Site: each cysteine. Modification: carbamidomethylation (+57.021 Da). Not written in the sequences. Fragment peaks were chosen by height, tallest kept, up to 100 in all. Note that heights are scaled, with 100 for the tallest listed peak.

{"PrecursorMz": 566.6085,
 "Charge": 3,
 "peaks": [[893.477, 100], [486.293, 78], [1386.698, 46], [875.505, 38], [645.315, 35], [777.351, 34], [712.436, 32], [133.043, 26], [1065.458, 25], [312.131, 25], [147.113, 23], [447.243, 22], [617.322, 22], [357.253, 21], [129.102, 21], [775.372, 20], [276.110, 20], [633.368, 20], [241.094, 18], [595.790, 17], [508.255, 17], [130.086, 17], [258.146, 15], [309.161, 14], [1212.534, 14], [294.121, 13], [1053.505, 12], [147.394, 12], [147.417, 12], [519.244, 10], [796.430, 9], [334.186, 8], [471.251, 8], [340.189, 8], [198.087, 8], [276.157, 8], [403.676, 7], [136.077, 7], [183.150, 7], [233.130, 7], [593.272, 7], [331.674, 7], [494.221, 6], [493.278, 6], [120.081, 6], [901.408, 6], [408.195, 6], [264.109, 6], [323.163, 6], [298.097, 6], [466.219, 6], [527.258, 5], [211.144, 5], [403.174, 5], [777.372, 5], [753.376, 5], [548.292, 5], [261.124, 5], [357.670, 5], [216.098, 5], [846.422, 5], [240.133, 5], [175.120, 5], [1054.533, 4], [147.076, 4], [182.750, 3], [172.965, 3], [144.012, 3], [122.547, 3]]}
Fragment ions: 147.11 -> y1 +K, 276.16 -> y2 +E, 486.29 -> y4 +PL, 633.37 -> y5 +F, 796.43 -> y6 +Y, 893.48 -> y7 +P, 447.24 -> y7 2+, 1053.51 -> y8 +C, 527.26 -> y8 2+, 595.79 -> y9 2+ +H, 1386.70 -> y11 +PV, 312.13 -> b3 +SSH, 508.26 -> b5 +PV, 645.32 -> b6 +H, 323.16 -> b6 2+, 403.17 -> b7 2+ +C, 1065.46 -> b9 +PY, 1212.53 -> b10 +F, 129.10 -> y1-H2O, 130.09 -> y1-NH3, 258.15 -> y2-H2O, 753.38 -> y12-H2O 2+, 294.12 -> b3-H2O, 147.08 -> a2, 183.15 -> int. PL-CO, 211.14 -> int. PL, 233.13 -> int. PY-CO, 261.12 -> int. PY, 298.10 -> int. HC, 334.19 -> int. HPV, 340.19 -> int. PLE, 408.20 -> int. PYF, 471.25 -> int. HPVH, 494.22 -> int. PVHC, 120.08 -> imm(F), 133.04 -> imm(C(cam)), 136.08 -> imm(Y)
Candidates, best first:
1) SSHPVHCPYFPLEK - near certain
Mods: only the fixed ones
Formula: C78H112N20O21S
Monoisotopic mass: 1696.8032 Da
Explained intensity: 64%

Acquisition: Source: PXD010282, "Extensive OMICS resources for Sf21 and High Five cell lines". The study's record names Spodoptera frugiperda and Trichoplusia ni. Experimental condition: strain: High Five; material: cells; extract: tryptic peptides, high pH reversed-phase prefractionated; method: MaxQuant Andromeda peak list, HCD FTMS. Peptides were generated by digestion with trypsin. These are deconvoluted peaks, so an ion of higher charge, the precursor included, can appear at its 1+ m/z.